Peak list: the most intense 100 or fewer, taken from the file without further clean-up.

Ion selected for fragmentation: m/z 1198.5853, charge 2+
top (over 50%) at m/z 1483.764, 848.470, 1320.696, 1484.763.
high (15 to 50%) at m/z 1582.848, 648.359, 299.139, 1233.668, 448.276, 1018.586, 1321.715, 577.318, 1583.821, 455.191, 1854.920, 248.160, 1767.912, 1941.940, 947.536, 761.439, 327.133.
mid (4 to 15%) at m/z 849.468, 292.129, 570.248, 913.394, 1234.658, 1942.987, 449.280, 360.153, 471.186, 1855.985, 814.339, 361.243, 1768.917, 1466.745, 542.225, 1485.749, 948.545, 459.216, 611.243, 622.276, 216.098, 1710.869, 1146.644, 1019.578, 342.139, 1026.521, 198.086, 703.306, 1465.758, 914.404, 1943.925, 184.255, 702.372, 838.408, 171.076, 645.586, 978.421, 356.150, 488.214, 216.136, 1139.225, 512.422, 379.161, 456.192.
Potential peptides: {"YYQSSGQVYSSQAVSLAESLTK": 0.99}
Modified residues: none | Elemental formula: C105H162N26O38 | Precursor error: +0.7 ppm | Protein's organism: Aspergillus brasiliensis | Order taken from the database: T21-K22
Identified fragments:
  248.160 y2
  361.243 y3
  448.276 y4
  577.318 y5
  648.359 y6
  761.439 y7
  848.470 y8
  947.536 y9
  1018.586 y10
  1146.644 y11
  1233.668 y12
  1320.696 y13
  1483.764 y14
  1582.848 y15
  1710.869 y16
  1767.912 y17
  1854.920 y18
  327.133 b2
  455.191 b3
  542.225 b4
  814.339 b7
  913.394 b8
  1465.758 y14-H2O
  1466.745 y14-NH3
  1026.521 y20-H2O++
  611.243 b5-H2O
  299.139 a2
  198.086 int QS-H2O
  216.098 int QS
  292.129 int YQ
  360.153 int QSSG
  379.161 int YQS
  449.280 y4 iso1
  456.192 b3 iso1
  849.468 y8 iso1
  914.404 b8 iso1
  948.545 y9 iso1
  1484.763 y14 iso1
  1768.917 y17 iso1

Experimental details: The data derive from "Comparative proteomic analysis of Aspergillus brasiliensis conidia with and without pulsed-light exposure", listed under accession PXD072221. Sampled organism(s): Aspergillus brasiliensis CBS 101740. The sample: strain: CBS 101740; material: conidia; treatment: untreated control; dose: 0 J/cm2. The protein sample was treated with trypsin for digestion. Instrument for these spectra: Q Exactive HF.